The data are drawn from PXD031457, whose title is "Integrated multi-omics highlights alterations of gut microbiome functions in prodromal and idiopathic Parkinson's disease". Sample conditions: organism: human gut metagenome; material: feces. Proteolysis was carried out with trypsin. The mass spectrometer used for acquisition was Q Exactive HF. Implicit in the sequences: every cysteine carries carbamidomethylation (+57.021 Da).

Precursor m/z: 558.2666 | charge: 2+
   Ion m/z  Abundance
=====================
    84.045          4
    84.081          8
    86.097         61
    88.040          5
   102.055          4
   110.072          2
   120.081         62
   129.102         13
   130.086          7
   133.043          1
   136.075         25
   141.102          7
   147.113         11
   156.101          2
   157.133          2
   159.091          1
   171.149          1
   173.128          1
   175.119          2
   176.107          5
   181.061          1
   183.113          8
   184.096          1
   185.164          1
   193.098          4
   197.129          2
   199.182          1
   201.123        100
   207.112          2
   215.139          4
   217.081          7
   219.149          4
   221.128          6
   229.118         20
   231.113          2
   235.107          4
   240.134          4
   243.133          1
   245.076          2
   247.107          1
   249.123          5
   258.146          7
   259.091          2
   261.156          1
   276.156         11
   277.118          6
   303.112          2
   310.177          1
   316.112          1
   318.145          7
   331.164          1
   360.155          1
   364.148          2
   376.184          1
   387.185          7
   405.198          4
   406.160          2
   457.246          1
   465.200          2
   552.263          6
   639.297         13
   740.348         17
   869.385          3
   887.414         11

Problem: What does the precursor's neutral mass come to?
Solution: 1114.519 Da, obtained as 2 × (m/z − 1.00728).

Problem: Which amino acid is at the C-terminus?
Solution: Lysine, K.

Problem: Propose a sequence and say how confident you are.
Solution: DLFTSFEEK
How sure: 99%

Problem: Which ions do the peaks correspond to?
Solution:
ion	m/z
a2	201.123
imm F	120.081
imm L/I	86.097
b2	229.118
y6	740.348
y5	639.297
y1-H2O	129.102
y2	276.156
y1	147.113
y7	887.414
imm K-NH3	84.081
y3-H2O	387.185
y2-H2O	258.146
y1-NH3	130.086
y4	552.263
int FT-CO	221.128
int FE	277.118
a1	88.040
int FT	249.123
int SF	235.107
y3	405.198
imm E-H2O	84.045
imm E	102.055
int TSFE	465.200
int SF-CO	207.112
int FT-H2O	231.113
int FEE	406.160
int EE	259.091
int SFE	364.148
int LF	261.156
b3	376.184

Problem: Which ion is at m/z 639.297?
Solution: m/z 639.297 is y5: the last 5 residues (SFEEK), charge 1+.

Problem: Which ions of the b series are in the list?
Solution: b2 and b3.

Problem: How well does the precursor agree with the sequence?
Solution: Theoretical m/z 558.2664; mass error +0.4 ppm.

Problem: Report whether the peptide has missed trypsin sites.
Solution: There are none.